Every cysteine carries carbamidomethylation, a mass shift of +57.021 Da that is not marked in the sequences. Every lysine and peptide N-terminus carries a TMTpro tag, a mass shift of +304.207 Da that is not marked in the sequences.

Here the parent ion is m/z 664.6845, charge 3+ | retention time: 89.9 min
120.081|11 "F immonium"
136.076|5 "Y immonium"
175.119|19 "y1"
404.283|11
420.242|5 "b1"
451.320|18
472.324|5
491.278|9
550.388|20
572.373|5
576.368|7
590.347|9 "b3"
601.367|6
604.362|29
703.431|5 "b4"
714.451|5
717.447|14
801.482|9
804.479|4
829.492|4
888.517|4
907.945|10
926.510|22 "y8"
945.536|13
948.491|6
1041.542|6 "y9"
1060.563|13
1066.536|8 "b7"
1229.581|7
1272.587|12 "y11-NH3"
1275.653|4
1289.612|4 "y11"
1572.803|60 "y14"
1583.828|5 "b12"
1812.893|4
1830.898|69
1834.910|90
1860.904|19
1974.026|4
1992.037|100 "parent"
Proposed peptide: DGLLPEDTFIVGYAR + a sodium ion in place of a proton (+21.982 Da) (site open)
Estimated probability: 90%
Could also be: none
From protein: Glucose-6-phosphate 1-dehydrogenase (G6pdx, P05370)
Organism: Rattus norvegicus
Observed mass: 1991.032 Da

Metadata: Biological source: Rattus norvegicus. The sample: material: hippocampus; time: aged (70 weeks old at start); tmt mix: ethanol gavage and water gavage rats; fraction: 23. The enzyme used for digestion was trypsin. Which instrument? Q Exactive HF.